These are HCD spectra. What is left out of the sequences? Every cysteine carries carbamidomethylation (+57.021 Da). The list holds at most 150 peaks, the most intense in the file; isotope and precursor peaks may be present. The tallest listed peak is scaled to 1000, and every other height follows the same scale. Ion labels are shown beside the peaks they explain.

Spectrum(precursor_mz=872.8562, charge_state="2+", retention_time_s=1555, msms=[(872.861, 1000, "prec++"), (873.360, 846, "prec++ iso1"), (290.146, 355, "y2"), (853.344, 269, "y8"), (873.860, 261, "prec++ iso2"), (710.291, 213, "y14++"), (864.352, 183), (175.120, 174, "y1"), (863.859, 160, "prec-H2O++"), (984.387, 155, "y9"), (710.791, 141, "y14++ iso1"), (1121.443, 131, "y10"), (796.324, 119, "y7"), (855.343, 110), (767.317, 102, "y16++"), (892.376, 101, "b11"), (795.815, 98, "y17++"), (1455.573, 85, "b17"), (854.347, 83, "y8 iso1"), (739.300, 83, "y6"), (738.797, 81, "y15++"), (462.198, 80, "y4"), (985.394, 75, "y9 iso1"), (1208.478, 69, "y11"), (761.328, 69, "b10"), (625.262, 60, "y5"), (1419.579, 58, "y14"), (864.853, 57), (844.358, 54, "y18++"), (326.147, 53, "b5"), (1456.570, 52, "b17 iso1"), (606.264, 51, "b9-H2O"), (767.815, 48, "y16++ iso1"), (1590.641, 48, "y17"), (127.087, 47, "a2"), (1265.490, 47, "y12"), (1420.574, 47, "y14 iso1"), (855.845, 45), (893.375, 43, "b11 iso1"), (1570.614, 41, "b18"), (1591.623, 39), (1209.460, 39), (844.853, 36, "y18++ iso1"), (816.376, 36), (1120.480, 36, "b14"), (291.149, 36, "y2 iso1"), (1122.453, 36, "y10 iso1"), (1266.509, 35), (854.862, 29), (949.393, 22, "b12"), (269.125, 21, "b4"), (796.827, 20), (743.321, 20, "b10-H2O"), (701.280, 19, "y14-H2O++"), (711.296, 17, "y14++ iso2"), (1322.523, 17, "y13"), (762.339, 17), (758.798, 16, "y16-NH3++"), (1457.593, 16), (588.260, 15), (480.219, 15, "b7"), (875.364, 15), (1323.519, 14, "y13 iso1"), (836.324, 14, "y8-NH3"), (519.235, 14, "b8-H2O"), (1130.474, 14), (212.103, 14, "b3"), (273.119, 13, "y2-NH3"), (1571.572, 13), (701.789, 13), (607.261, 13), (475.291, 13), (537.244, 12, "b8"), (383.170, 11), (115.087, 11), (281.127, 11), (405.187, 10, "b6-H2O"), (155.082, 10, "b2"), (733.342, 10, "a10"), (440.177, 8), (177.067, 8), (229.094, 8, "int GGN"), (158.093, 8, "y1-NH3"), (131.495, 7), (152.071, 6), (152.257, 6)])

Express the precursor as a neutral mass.
1743.698 Da [(m/z − 1.00728) × 2].

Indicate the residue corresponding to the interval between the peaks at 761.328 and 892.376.
Measured gap 131.048 versus residue mass 131.040: a match to methionine (M).

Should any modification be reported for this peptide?
No, nothing to report.

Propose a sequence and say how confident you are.
GPGGGPGGSHMGGNYGDDR (99%)

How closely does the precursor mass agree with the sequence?
Since the calculated m/z is 872.8582, the error works out to -2.3 ppm.

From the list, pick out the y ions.
y1, y2, y4, y5, y6, y7, y8, y9, y10, y11, y12, y13, y14, y15, y16, y17 and y18.

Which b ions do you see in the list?
b2, b3, b4, b5, b7, b8, b10, b11, b12, b14, b17 and b18.

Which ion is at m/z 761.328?
m/z 761.328 is identified as b10, representing the first 10 residues (GPGGGPGGSH), charge 1+.